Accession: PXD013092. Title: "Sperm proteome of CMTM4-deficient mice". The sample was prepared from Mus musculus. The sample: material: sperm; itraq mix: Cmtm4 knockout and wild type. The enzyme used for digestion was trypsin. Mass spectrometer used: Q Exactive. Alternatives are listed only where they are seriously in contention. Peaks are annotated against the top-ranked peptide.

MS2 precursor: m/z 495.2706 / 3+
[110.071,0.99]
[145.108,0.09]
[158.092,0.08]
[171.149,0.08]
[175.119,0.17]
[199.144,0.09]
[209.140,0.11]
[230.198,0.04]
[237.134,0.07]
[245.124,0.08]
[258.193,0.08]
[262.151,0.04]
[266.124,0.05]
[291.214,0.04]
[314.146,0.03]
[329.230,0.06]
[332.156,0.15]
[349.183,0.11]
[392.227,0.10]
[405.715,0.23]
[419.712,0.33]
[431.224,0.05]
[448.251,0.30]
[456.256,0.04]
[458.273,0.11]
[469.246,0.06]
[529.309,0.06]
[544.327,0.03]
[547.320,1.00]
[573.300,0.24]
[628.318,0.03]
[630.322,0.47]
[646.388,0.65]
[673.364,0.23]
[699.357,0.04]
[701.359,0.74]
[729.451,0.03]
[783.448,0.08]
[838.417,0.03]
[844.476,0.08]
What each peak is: 175.119: y1 +R | 262.151: y2 +S | 349.183: y3 +S | 448.251: y4 +V | 547.320: y5 +V | 646.388: y6 +V | 783.448: y7 +H | 392.227: y7^2 | 456.256: y9^2 +GA | 258.193: b1 +(itraq4)-L | 329.230: b2 +A | 458.273: b3 +E | 573.300: b4 +D | 630.322: b5 +G | 701.359: b6 +A | 838.417: b7 +H | 419.712: b7^2 | 469.246: b8^2 +V | 158.092: y1-NH3 | 245.124: y2-NH3 | 332.156: y3-NH3 | 431.224: y4-NH3 | 529.309: y5-H2O | 230.198: a1 | 673.364: a6 | 171.149: internal VV-CO | 199.144: internal VV | 209.140: internal HV-CO | 237.134: internal HV | 266.124: internal GAH | 110.071: imm H | 145.108: cleaved tag
Possible sequences:
  (itraq4)-LAEDGAHVVVSSR, 0.99
Formula: C60[13C]3H106N19[15N]O21 | Theoretical neutral mass: 1482.7912 Da | Bonds covered: 12 of 12 | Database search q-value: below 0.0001 | Taxon: Mus musculus | Precursor neutral mass: 1482.790 Da